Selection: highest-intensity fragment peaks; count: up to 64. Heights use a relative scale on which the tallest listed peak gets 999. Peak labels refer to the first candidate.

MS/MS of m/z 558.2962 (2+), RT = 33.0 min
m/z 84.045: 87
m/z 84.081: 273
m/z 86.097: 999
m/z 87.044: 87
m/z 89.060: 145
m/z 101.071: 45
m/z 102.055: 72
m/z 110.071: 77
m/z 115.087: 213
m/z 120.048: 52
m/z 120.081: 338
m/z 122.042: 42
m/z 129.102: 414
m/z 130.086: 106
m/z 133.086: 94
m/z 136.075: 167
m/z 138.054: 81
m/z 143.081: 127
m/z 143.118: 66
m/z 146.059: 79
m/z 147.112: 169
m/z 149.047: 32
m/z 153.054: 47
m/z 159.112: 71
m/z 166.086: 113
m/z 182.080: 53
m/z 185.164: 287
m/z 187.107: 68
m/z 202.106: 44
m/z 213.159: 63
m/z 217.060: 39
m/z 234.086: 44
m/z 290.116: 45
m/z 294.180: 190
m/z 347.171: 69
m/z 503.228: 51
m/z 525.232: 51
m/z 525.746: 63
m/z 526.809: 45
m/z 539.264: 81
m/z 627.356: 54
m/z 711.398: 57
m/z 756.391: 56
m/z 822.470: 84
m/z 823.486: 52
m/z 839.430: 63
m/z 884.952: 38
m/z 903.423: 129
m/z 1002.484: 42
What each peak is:
- y1, 147.112
- y2, 294.180
- y5, 627.356
- y6, 756.391
- y7, 903.423
- y8, 1002.484
- b2, 213.159
- y1-H2O, 129.102
- y1-NH3, 130.086
- y7-CH4SO, 839.430
- a2, 185.164
- Imm-E-H2O, 84.045
- Imm-K-NH3, 84.081
- Imm-L/I, 86.097
- Imm-E, 102.055
- Imm-F, 120.081
- Imm-Y, 136.075
Interpretation: IVM[+15.9949]EGYLFK
How sure: 99%
Modified residues: oxidation on M3
Elemental formula: C53H82N10O14S
Intensity explained: 61%
Backbone bonds with an ion: 6 of 8
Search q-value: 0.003
Protein: Arf-GAP with coiled-coil, ANK repeat and PH domain-containing protein 2 (ACAP2, Q15057)
Observed mass: 1114.578 Da
Residues whose order the peaks leave open: G5-L7

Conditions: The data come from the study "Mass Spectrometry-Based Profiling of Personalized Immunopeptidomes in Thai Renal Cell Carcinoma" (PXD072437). Taxon: Homo sapiens. Recorded for this sample: material: kidney tumour tissue; clinical group: renal cell carcinoma; extract: HLA class I immunopeptides (W6/32 immunoprecipitation); fraction: 6. These are peptides measured without any protease digest. Instrument = Q Exactive HF.